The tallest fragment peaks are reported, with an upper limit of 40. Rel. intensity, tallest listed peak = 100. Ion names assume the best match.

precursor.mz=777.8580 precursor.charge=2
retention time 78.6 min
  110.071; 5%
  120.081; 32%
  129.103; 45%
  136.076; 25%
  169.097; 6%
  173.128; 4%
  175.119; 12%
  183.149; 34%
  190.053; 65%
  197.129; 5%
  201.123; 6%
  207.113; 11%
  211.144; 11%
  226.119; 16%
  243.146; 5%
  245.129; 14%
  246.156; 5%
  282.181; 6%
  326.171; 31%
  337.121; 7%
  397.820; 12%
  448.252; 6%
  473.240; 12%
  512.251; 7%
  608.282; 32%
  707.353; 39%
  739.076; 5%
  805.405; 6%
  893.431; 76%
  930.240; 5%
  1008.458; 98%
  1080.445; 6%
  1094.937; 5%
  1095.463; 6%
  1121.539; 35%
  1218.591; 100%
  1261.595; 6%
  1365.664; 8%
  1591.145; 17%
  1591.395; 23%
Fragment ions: 120.081 = imm(F), 175.119 = y1, 183.149 = internal PI-CO, 190.053 = b1, 211.144 = internal PI, 245.129 = internal FP, 246.156 = y2, 326.171 = internal PID, 337.121 = b2, 448.252 = y4, 473.240 = internal FPID, 512.251 = internal PIDW, 608.282 = y5, 707.353 = y6, 893.431 = y7, 1008.458 = y8, 1121.539 = y9, 1218.591 = y10, 1365.664 = y11
Putative peptide: [+42.0106]-M[+15.9949]FPIDWVC[+57.0215]TTAR [99%]
Theoretical neutral mass: 1553.7007 Da | Explained intensity: 74% | Backbone bonds with an ion: 10 of 11 | Stretches of unproven order: none

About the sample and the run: Species of origin: Schistosoma mansoni. The sample: material: esophageal fragment; time: adult, 45 days after mouse infection. The protease used was trypsin.